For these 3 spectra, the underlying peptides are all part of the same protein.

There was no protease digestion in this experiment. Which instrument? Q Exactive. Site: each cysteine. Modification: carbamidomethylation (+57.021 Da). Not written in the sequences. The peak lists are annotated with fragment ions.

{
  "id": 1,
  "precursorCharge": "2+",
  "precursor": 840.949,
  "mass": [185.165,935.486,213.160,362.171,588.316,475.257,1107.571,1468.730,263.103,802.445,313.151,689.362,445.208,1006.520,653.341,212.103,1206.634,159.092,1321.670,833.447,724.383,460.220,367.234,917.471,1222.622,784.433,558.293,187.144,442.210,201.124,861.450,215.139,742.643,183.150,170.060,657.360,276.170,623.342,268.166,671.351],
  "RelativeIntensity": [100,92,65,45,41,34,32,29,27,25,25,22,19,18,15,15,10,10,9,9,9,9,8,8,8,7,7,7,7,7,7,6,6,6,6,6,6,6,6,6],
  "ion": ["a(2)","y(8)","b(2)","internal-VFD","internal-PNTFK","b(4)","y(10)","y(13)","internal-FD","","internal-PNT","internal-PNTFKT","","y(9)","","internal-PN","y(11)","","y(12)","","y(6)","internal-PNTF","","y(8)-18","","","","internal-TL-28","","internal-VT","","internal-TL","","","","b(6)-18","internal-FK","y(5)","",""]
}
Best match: LVFDVTAPNTFKTLD
Confidence: 99%

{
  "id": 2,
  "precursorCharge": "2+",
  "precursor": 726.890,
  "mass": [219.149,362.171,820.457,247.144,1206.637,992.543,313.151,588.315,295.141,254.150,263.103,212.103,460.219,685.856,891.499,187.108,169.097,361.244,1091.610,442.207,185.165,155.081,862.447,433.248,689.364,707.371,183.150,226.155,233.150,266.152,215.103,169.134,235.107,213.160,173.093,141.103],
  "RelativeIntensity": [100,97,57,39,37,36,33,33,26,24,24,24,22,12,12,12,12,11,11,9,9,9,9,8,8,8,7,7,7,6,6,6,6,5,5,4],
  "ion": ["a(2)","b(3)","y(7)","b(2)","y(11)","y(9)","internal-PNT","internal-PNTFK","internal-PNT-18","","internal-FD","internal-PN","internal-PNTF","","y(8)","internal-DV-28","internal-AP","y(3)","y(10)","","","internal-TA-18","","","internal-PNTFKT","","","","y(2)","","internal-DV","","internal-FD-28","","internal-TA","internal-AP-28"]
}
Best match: VFDVTAPNTFKTL
Confidence: 99%

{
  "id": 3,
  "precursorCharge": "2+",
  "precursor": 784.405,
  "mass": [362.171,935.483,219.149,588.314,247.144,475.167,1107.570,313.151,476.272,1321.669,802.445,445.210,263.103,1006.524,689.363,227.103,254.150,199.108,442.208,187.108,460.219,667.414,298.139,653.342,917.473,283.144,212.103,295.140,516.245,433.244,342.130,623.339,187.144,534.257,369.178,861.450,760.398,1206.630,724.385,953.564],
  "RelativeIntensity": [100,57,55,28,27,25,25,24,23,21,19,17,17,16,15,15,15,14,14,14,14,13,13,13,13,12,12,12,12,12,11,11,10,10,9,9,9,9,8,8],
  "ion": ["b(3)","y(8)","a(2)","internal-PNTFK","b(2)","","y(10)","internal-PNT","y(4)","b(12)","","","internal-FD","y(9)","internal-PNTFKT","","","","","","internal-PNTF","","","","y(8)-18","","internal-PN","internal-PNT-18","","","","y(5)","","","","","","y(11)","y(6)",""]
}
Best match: VFDVTAPNTFKTLD
Confidence: 99%

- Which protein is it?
  Ras-related protein Rab-7a (Rab7a, P51150, Mus musculus).

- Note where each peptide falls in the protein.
  LVFDVTAPNTFKTLD (86-100), VFDVTAPNTFKTL (87-99), VFDVTAPNTFKTLD (87-100).

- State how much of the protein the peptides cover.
  15 of 207 residues, which is 7%.